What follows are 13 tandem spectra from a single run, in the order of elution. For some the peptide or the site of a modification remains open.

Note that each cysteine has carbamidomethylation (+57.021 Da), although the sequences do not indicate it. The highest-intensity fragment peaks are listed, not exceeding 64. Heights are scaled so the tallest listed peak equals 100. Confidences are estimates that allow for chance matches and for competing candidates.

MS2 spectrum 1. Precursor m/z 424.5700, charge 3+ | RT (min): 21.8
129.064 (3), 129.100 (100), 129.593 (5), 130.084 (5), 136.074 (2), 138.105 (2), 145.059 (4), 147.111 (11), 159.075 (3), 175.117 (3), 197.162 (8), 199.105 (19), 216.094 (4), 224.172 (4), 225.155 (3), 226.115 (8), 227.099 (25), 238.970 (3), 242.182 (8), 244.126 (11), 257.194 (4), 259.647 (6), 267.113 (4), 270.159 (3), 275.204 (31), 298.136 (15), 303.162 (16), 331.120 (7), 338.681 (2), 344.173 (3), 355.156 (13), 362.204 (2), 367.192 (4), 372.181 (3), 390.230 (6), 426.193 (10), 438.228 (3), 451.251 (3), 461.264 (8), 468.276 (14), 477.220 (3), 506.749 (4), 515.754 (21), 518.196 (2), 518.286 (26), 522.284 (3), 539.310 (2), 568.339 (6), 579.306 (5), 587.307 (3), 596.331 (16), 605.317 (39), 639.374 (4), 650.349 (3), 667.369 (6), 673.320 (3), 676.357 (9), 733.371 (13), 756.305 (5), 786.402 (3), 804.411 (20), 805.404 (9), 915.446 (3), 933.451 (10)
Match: LPKEAGASGADKK
Probability: 0.90
Lower-ranked matches: LKPEAGASGADKK (0.10)
These differ by one swap of neighbours.
Formula: C54H94N16O19 | Precursor mass error: +0.0 ppm | Bond coverage: 10 of 12 | Stretches of unproven order: L1-K3
Ions assigned for the first candidate:
147.11 → y1
275.20 → y2
138.11 → y2(2+)
390.23 → y3
461.26 → y4
518.29 → y5
259.65 → y5(2+)
605.32 → y6
303.16 → y6(2+)
676.36 → y7
338.68 → y7(2+)
733.37 → y8
367.19 → y8(2+)
804.41 → y9
933.45 → y10
468.28 → b4
539.31 → b5
270.16 → b5(2+)
596.33 → b6
667.37 → b7
129.10 → y1-18
130.08 → y1-17
257.19 → y2-18
129.59 → y2-17(2+)
587.31 → y6-18
786.40 → y9-18
915.45 → y10-18
451.25 → b4-17
522.28 → b5-17
579.31 → b6-17
568.34 → a6
639.37 → a7
129.06 → internal AG
145.06 → internal SG
159.08 → internal AS
216.09 → internal GAS
244.13 → internal DK
331.12 → internal SGAD
372.18 → internal GADK

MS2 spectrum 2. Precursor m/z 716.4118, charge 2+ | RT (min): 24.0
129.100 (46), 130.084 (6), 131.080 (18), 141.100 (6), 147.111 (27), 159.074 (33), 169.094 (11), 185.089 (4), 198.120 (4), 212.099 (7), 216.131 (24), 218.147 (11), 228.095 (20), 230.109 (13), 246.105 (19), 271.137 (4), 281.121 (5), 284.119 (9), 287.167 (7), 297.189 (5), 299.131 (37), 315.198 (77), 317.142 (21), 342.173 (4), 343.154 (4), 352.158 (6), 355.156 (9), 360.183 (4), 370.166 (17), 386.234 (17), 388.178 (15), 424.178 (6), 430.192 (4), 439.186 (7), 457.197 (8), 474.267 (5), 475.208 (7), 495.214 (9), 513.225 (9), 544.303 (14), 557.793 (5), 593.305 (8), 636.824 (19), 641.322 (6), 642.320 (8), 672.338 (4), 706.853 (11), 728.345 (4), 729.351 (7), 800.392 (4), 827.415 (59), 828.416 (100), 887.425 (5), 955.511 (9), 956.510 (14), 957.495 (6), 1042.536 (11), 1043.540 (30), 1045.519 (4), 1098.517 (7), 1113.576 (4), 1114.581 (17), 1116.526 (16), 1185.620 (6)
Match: unassigned

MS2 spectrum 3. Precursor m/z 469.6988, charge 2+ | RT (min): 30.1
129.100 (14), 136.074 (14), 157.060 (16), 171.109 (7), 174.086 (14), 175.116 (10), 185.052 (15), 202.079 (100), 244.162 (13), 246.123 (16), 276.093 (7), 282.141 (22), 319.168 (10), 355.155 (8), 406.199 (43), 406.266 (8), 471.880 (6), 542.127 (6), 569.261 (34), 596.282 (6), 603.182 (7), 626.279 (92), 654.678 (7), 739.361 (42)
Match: none found

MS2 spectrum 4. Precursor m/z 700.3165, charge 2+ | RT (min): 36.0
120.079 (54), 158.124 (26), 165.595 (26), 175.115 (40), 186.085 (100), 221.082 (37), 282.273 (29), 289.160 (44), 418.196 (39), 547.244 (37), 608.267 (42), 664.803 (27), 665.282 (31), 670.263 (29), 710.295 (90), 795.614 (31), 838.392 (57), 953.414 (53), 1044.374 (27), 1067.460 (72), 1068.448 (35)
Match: ANFNDKYEENR
Probability: 0.99
Formula: C59H86N18O22 | Precursor mass error: +1.5 ppm | Bond coverage: 9 of 10 | Stretches of unproven order: none
Ions assigned:
175.12 → y1
289.16 → y2
547.24 → y4
710.30 → y5
838.39 → y6
953.41 → y7
1067.46 → y8
664.80 → y10(2+)
186.09 → b2
418.20 → b7-18(2+)
120.08 → imm(F)

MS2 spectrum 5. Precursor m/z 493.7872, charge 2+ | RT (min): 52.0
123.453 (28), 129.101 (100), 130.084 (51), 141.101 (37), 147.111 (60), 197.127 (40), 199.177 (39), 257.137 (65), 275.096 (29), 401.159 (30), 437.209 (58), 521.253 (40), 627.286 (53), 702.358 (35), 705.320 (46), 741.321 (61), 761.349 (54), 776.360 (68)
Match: unidentified

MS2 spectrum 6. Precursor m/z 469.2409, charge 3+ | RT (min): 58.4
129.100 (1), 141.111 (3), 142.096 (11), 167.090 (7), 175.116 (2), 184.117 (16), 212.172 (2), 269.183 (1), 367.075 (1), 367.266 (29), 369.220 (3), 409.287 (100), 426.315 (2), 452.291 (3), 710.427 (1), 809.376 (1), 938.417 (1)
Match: RSYSSLDEVPPR
Probability: 0.70
Lower-ranked matches: anything else (0.30)
Ions assigned:
175.12 → y1
369.22 → y3
809.38 → b7
938.42 → b8

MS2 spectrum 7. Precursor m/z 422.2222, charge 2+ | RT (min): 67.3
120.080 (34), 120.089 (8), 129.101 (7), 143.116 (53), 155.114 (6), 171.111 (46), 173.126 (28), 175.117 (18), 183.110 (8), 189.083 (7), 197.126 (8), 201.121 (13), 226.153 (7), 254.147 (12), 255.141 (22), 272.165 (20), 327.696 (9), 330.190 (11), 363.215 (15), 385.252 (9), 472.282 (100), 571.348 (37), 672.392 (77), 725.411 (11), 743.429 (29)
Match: no peptide assigned

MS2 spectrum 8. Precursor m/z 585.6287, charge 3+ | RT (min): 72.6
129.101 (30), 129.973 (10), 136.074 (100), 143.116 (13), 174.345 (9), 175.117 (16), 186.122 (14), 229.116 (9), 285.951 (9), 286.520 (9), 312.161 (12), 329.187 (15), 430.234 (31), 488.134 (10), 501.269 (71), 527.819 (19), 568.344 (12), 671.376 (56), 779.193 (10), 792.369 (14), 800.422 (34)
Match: GKLDSQYYEGIATGPR
Probability: 0.90
Formula: C77H119N21O26 | Precursor mass error: +0.4 ppm | Bond coverage: 8 of 15 | Stretches of unproven order: G1-K2, L3-S5, Q6-Y7, G10-A12, G14-P15
Ions assigned:
175.12 → y1
329.19 → y3
430.23 → y4
671.38 → y7
800.42 → y8
186.12 → b2
501.27 → b5
792.37 → b7
312.16 → y3-17
229.12 → internal LD
136.07 → imm(Y)

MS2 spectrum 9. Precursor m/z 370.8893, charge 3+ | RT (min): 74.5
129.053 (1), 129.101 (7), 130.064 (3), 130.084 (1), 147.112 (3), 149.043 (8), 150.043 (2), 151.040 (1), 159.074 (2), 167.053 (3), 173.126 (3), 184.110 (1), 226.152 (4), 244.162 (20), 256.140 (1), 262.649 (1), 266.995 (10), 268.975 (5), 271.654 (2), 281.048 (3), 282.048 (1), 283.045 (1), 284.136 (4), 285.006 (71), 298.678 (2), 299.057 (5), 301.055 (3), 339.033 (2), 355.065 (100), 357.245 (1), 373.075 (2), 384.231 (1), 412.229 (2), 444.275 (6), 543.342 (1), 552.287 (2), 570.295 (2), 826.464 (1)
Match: not identified

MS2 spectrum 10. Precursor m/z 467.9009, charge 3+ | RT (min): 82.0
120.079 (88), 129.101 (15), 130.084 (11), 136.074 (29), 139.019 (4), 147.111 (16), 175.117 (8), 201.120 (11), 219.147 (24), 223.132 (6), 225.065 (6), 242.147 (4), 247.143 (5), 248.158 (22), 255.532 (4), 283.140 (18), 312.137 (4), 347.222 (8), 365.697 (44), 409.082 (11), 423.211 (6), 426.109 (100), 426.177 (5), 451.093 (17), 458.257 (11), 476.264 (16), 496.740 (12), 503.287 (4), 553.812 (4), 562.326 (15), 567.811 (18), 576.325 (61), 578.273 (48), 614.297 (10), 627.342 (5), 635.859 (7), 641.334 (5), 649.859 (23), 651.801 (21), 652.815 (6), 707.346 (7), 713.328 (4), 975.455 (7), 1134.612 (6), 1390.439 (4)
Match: VFYFDVGENRR
Probability: 0.95
Formula: C64H92N18O18 | Precursor mass error: -2.0 ppm | Bond coverage: 7 of 10 | Stretches of unproven order: V6-E8, N9-R10
Ions assigned:
175.12 → y1
223.13 → y3(2+)
365.70 → y6(2+)
423.21 → y7(2+)
496.74 → y8(2+)
578.27 → y9(2+)
651.80 → y10(2+)
247.14 → b2
614.30 → b10(2+)
975.46 → y8-17
219.15 → a2
120.08 → imm(F)
136.07 → imm(Y)

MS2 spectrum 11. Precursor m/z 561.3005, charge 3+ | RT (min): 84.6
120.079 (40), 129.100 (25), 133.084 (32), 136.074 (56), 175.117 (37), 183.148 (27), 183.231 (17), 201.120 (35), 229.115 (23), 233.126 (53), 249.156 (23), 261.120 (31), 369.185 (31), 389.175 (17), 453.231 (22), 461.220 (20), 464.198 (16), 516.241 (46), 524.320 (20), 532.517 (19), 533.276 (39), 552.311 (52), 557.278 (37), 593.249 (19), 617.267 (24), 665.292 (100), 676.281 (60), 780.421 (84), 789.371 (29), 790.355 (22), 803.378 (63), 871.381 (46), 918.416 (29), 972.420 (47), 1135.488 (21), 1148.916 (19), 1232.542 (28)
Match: not identified

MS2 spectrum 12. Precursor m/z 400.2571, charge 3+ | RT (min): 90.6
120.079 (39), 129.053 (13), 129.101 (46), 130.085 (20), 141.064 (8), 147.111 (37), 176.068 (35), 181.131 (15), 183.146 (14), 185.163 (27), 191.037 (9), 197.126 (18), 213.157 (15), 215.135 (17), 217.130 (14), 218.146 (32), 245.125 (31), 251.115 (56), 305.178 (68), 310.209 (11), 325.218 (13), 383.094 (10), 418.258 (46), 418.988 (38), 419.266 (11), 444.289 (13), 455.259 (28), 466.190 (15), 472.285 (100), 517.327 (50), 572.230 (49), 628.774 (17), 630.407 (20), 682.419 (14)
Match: KVPFPLVISAK
Probability: 0.99
Formula: C59H99N13O13 | Precursor mass error: +0.8 ppm | Bond coverage: 8 of 10 | Stretches of unproven order: K1-P3
Ions assigned:
147.11 → y1
218.15 → y2
305.18 → y3
418.26 → y4
517.33 → y5
630.41 → y6
325.22 → b3
472.29 → b4
682.42 → b6
129.10 → y1-18
130.09 → y1-17
455.26 → b4-17
444.29 → a4
185.16 → internal LV-28
197.13 → internal VP
213.16 → internal LV
217.13 → internal PF-28
245.13 → internal PF
310.21 → internal PLV
120.08 → imm(F)

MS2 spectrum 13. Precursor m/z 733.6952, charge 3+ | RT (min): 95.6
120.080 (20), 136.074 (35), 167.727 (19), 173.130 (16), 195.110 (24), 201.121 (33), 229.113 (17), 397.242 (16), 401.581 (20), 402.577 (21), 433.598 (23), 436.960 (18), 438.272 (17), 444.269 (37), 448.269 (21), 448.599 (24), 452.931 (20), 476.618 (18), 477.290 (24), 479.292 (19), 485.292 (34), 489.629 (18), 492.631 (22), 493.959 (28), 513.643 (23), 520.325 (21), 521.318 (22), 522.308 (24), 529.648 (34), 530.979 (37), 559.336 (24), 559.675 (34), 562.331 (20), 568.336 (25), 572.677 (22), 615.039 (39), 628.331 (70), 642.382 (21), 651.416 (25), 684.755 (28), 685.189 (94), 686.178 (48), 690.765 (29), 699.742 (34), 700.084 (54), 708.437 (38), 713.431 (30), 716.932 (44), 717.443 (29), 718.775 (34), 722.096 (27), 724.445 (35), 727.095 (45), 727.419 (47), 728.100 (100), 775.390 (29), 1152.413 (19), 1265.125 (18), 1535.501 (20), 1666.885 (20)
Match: no reliable match

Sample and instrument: Proteins were subjected to digestion with trypsin. Instrument: Orbitrap Exploris 480; fragmentation: HCD.